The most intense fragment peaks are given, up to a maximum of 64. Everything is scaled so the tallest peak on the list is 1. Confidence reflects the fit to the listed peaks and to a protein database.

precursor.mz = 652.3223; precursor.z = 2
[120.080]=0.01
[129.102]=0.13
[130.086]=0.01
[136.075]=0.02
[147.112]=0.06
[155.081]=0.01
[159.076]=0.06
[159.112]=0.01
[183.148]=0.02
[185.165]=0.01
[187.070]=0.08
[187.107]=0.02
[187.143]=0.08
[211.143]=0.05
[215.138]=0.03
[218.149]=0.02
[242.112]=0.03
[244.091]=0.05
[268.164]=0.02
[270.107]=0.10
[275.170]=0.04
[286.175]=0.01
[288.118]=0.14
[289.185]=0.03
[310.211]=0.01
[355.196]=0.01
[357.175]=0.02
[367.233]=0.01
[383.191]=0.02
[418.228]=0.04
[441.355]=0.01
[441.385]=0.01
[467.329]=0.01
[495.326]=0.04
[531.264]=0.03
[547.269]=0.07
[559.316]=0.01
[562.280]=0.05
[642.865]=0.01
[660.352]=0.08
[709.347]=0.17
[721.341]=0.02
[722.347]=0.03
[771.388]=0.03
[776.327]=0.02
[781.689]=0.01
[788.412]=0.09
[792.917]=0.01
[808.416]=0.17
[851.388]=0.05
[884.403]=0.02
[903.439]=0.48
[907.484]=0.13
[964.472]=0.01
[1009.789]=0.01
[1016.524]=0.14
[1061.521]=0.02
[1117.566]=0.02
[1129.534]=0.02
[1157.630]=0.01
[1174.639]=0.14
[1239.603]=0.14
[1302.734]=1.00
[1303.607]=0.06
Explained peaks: 129.10 y1-H2O | 130.09 y1-NH3 | 147.11 y1 | 159.08 a2 | 187.07 b2 | 218.15 y2 | 268.16 int(ATL-H2O) | 270.11 b3-H2O | 286.18 int(ATL) | 288.12 b3 | 289.19 y3 | 357.18 int(LDQ) | 383.19 b4-H2O | 418.23 y4 | 547.27 y5 | 660.35 y6 | 771.39 y7-NH3 | 788.41 y7 | 903.44 y8 | 1016.52 y9 | 1117.57 y10
Match: DATLDQIEEAAK, probability 99%
PTMs: none
Elemental formula: C54H90N14O23
Mass error: -0.2 ppm
Share of listed intensity explained: 39%
Cleavages seen: 10 of 11
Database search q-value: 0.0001
Measured neutral mass: 1302.630 Da
Residues the ladder does not order: D1-A2

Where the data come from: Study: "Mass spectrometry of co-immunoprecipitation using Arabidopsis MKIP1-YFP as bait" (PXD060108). The sample originates from Arabidopsis thaliana. Sample details: strain: Col-0; extract: anti-YFP co-immunoprecipitate. The proteins underwent trypsin digestion. Run on Q Exactive. The peak lists were processed by MaxQuant, which moves fragments of known charge to their 1+ m/z.